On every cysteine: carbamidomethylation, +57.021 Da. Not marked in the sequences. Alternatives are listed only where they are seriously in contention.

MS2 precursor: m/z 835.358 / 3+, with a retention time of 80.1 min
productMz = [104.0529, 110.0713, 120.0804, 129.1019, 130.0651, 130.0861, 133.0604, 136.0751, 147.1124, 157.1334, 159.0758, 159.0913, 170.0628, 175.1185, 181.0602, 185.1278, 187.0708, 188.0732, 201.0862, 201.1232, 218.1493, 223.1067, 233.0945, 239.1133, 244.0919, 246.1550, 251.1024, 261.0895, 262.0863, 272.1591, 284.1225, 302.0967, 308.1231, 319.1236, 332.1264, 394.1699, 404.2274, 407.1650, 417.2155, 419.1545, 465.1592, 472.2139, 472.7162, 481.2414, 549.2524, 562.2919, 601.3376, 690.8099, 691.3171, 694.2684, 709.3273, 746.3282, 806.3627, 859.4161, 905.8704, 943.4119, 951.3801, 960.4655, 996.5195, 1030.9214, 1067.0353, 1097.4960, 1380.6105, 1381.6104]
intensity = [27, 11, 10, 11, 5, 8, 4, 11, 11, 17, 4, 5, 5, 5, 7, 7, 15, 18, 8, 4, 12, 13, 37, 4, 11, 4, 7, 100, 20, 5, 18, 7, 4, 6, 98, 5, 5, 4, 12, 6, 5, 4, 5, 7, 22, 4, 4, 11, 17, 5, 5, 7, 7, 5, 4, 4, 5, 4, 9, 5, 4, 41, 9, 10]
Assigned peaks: 147.1124 (y1 +K), 218.1493 (y2 +A), 404.2274 (y3 +W), 562.2919 (y5 +SA), 806.3627 (y7 +DE), 472.2139 (y8 2+ +H), 1097.4960 (y10 +PG), 549.2524 (y10 2+), 1380.6105 (y13 +PAD), 690.8099 (y13 2+), 261.0895 (b2 +ME), 332.1264 (b3 +A), 129.1019 (y1-H2O), 130.0861 (y1-NH3), 201.1232 (y2-NH3), 746.3282 (y14-NH3 2+), 233.0945 (a2), 157.1334 (internal-AI-CO), 159.0758 (internal-SA), 185.1278 (internal-AI), 187.0708 (internal-GE), 201.0862 (internal-EA), 223.1067 (internal-SY-CO), 244.0919 (internal-DQ), 251.1024 (internal-SY), 272.1591 (internal-AIS), 284.1225 (internal-PAD), 302.0967 (internal-GED), 308.1231 (internal-SYG), 407.1650 (internal-DPGH), 465.1592 (internal-YGED), 104.0529 (imm. M), 110.0713 (imm. H), 136.0751 (imm. Y), 159.0913 (imm. W), 472.7162 (y8 2+ isotope), 691.3171 (y13 2+ isotope), 1381.6104 (y13 isotope)
Peptide candidates:
1. MEAISYGEDQPADPGHDESAWAK - 90%
PTMs: none
Chemical formula: C107H154N28O40S
Share of listed intensity explained: 78%
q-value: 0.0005
Measured neutral mass: 2503.052 Da
Stretches of unproven order: M1-E2, I4-Q10, P11-D13, P14-G15, D17-E18, S19-A20

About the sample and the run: The peptides result from digestion with trypsin. The mass spectrometer used was Q Exactive, with HCD as the fragmentation method.